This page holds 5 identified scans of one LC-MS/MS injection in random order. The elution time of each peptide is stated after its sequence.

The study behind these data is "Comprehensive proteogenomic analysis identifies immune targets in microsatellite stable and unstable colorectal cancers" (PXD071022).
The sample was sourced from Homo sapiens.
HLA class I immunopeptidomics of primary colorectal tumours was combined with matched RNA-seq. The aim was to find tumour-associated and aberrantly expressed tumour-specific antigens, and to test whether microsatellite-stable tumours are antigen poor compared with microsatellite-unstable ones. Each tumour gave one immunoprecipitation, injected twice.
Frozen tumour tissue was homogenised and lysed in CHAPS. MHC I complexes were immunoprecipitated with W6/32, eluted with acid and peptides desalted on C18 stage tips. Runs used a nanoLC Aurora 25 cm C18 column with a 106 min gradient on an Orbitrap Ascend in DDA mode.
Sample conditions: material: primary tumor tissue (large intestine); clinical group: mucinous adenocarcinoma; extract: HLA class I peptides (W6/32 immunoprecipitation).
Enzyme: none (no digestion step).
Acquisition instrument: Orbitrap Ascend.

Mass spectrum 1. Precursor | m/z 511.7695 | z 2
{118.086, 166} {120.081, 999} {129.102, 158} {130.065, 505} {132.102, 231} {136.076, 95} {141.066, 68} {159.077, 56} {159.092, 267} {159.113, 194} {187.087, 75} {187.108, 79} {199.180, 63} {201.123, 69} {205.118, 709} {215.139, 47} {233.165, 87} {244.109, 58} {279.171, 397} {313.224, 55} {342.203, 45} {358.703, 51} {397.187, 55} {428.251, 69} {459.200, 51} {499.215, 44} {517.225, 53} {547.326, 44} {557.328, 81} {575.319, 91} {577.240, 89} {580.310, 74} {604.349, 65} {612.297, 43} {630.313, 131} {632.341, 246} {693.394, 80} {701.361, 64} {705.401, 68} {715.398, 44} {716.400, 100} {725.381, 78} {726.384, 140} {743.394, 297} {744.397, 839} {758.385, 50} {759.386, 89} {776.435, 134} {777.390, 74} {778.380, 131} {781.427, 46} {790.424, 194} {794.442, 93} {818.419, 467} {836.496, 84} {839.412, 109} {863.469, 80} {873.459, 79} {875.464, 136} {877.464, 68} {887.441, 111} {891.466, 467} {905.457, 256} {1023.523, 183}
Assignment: KIADFGWSV, probability 0.99
Fragment matches:
* 120.08 = Imm-F
* 205.12 = y2
* 818.42 = b7
* 159.09 = Imm-W
* 905.46 = b8
* 632.34 = b6
* 790.42 = a7
* 118.09 = y1
* 887.44 = b8-H2O
* 575.32 = b5
* 187.11 = y2-H2O
* 428.25 = b4
* 604.35 = a6
* 313.22 = b3
* 547.33 = a5
Retention time: 95.4 min

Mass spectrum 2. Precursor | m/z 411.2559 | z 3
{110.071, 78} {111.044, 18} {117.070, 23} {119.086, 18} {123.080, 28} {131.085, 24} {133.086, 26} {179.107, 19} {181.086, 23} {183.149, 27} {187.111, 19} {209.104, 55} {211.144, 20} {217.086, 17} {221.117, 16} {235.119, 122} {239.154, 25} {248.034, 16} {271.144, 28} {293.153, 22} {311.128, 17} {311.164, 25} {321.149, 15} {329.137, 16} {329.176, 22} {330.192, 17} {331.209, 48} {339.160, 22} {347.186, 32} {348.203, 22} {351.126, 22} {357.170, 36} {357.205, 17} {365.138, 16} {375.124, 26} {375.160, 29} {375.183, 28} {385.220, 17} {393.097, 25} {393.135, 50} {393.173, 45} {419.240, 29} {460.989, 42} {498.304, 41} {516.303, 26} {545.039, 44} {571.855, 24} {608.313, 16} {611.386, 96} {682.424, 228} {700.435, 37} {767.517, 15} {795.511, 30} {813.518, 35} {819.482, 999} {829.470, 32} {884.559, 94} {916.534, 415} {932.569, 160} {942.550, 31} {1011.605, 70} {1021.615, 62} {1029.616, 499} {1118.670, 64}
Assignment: LPHAILRLDLA, probability 0.99
Fragment matches:
* 1029.62 = b9
* 682.42 = y6-H2O
* 884.56 = y8
* 110.07 = Imm-H
* 1011.61 = b9-H2O
* 1118.67 = y10
* 1021.62 = y9
* 498.30 = LRLD internal
* 700.44 = y6
* 813.52 = y7
* 795.51 = y7-H2O
* 419.24 = b4
* 183.15 = a2
* 571.86 = b10 2+
* 348.20 = b3
* 211.14 = b2
* 330.19 = b3-H2O
* 385.22 = RLD internal
Retention time: 91.0 min

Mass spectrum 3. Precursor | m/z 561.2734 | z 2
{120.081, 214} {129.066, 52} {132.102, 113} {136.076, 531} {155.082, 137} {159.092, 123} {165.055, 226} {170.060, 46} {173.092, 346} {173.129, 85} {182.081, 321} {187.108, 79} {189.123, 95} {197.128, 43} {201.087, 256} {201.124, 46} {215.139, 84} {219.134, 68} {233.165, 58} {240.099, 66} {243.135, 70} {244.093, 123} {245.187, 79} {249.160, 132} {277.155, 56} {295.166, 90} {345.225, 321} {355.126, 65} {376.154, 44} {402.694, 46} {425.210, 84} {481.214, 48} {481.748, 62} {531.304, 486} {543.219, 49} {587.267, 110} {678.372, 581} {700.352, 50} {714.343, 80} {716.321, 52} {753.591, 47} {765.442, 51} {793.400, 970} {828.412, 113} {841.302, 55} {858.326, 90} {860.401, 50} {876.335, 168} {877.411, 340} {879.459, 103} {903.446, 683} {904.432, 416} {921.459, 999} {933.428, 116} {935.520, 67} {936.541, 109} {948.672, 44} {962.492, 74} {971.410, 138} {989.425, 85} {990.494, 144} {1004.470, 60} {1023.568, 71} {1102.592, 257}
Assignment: AEQDFWRAV, probability 0.99
Fragment matches:
* 921.46 = y7
* 793.40 = y6
* 903.45 = y7-H2O
* 678.37 = y5
* 531.30 = y4
* 904.43 = y7-NH3
* 173.09 = a2
* 345.23 = y3
* 201.09 = b2
* 120.08 = Imm-F
* 159.09 = Imm-W
* 244.09 = QD internal
* 933.43 = b7
* 189.12 = y2
Retention time: 84.3 min

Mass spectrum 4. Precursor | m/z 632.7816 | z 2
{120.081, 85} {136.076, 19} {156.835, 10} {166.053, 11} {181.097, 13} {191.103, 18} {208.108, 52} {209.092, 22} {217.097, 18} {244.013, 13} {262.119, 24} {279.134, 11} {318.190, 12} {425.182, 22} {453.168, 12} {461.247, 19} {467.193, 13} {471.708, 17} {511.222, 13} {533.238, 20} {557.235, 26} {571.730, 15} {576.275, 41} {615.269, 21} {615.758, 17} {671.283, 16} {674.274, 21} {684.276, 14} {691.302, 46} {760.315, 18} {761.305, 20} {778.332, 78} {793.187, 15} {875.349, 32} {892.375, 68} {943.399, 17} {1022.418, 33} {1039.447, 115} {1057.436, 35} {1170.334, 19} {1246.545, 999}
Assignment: QPFNSDDRNTA, probability 0.99
Fragment matches:
* 1039.45 = y9
* 120.08 = Imm-F
* 778.33 = y7
* 892.38 = y8
* 208.11 = b2-H2O
* 691.30 = y6
* 576.28 = y5
* 1057.44 = b9-NH3
* 1022.42 = y9-NH3
* 875.35 = y8-NH3
* 557.24 = b5-NH3
* 209.09 = b2-NH3
* 674.27 = y6-NH3
* 761.31 = y7-NH3
* 461.25 = y4
* 191.10 = y2
* 943.40 = b8-NH3
* 471.71 = b8-H2O 2+
* 671.28 = b6-H2O
* 511.22 = y9-H2O 2+
Retention time: 27.0 min

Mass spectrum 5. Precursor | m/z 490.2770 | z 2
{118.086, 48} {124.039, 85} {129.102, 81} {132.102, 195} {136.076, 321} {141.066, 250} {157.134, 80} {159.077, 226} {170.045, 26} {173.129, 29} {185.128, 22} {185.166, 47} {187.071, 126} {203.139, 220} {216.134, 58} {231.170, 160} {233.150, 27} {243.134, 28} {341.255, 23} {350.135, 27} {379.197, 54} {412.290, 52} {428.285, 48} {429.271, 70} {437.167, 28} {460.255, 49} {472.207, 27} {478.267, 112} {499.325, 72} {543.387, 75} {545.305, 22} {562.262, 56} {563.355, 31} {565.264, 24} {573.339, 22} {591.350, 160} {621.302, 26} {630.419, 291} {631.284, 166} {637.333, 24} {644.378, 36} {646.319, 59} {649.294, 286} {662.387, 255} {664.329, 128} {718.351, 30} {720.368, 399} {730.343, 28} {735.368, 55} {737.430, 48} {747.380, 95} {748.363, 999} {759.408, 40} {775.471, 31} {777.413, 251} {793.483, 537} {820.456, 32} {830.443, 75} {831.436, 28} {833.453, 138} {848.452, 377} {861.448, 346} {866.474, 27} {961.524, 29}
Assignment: GEYSKVLAI, probability 0.99
Fragment matches:
* 793.48 = y7
* 848.45 = b8
* 136.08 = Imm-Y
* 630.42 = y6
* 777.41 = b7
* 159.08 = a2
* 203.14 = y2
* 132.10 = y1
* 664.33 = b6
* 187.07 = b2
* 478.27 = YSKV internal
* 543.39 = y5
* 830.44 = b8-H2O
* 646.32 = b6-H2O
* 379.20 = YSK internal
* 412.29 = KVLA internal
* 428.29 = SKVL internal
* 759.41 = b7-H2O
* 820.46 = a8
* 775.47 = y7-H2O
* 437.17 = b4
* 350.14 = b3
* 565.26 = b5
* 341.26 = KVL internal
* 185.13 = y2-H2O
Retention time: 72.8 min